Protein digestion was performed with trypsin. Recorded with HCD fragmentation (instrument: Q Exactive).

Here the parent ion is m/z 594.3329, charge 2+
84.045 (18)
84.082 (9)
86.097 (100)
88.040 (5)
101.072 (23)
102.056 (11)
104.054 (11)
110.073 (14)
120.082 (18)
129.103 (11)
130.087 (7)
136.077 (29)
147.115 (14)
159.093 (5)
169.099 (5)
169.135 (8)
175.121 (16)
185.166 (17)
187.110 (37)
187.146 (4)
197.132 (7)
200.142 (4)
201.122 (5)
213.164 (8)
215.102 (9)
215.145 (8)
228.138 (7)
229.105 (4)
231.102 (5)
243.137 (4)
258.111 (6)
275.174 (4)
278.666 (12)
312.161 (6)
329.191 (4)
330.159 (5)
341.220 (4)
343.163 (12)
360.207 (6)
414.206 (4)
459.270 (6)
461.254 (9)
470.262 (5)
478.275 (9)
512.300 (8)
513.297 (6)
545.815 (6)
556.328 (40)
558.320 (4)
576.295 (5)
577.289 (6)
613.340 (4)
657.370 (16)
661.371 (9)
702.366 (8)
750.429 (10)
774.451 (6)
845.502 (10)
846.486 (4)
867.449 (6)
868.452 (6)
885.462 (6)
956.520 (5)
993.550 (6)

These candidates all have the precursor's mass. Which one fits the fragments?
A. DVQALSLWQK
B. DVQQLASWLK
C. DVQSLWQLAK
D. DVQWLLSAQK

DVQALSLWQK, listed as A. How many b and y ions match? 9 for A, 4 for B, 4 for C and 5 for D.

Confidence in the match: 0.99
Interpreted peaks:
- 86.097: Imm-L/I
- 556.328: y4-H2O+
- 187.110: a2+
- 101.072: Imm-Q
- 84.045: Imm-Q-NH3
- 147.115: y1+
- 343.163: b3+
- 129.103: y1-H2O+
- 845.502: y7+
- 661.371: y5+
- 84.082: Imm-K-NH3
- 478.275: y8-H2O++
- 215.102: b2+
- 461.254: y3+
- 130.087: y1-NH3+
- 774.451: y6+
- 159.093: Imm-W
- 956.520: y8-NH3+
- 88.040: a1+
- 275.174: y2+
- 414.206: b4+